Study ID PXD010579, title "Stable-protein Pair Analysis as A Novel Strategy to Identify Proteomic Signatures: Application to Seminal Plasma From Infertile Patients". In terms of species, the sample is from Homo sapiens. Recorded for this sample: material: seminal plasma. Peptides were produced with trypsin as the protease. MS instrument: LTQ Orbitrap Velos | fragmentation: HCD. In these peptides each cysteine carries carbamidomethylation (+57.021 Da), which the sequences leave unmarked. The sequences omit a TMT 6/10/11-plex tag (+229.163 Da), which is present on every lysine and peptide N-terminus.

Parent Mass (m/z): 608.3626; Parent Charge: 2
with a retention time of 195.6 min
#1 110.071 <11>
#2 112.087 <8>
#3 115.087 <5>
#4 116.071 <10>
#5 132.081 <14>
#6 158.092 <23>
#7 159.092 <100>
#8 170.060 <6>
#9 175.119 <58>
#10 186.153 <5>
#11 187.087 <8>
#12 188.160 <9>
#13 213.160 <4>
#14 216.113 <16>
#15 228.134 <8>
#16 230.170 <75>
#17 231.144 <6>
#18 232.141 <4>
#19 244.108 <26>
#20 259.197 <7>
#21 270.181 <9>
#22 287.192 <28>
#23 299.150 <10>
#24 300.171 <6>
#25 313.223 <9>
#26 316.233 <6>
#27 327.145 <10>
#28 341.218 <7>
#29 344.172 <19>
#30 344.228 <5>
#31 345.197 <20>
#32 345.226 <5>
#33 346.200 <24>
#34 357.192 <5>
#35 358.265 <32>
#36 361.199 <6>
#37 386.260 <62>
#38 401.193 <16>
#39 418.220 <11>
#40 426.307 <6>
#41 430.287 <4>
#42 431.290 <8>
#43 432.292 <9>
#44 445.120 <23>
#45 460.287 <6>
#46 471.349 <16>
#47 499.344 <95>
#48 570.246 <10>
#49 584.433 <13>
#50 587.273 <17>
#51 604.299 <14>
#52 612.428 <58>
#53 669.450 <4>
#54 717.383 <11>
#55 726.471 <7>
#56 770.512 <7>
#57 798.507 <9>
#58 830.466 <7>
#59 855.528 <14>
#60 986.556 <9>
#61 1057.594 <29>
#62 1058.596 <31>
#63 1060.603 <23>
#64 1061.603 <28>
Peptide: GVLLWGWR 99%
Modified residues: only the fixed ones
Elemental formula: C57[13C]4H91N14[15N]O11
Calculated mass: 1214.7127 Da
Precursor error: -1.7 ppm
Intensity explained: 66%
Cleavages seen: 7 of 7
Order not shown by the fragments: none
Assigned peaks:
112.087  imm(R-NH3)
158.092  y1-NH3+
159.092  imm(W)
175.119  y1+
213.160  int(VL)
216.113  int(WG-CO)
230.170  tag ion
244.108  int(WG)
259.197  a1+
287.192  b1+
300.171  int(LW)
344.172  y2-NH3+
357.192  int(LWG)
358.265  a2+
361.199  y2+
386.260  b2+
401.193  y3-NH3+
418.220  y3+
471.349  a3+
499.344  b3+
584.433  a4+
587.273  y4-NH3+
604.299  y4+
612.428  b4+
717.383  y5+
770.512  a5+
798.507  b5+
830.466  y6+
855.528  b6+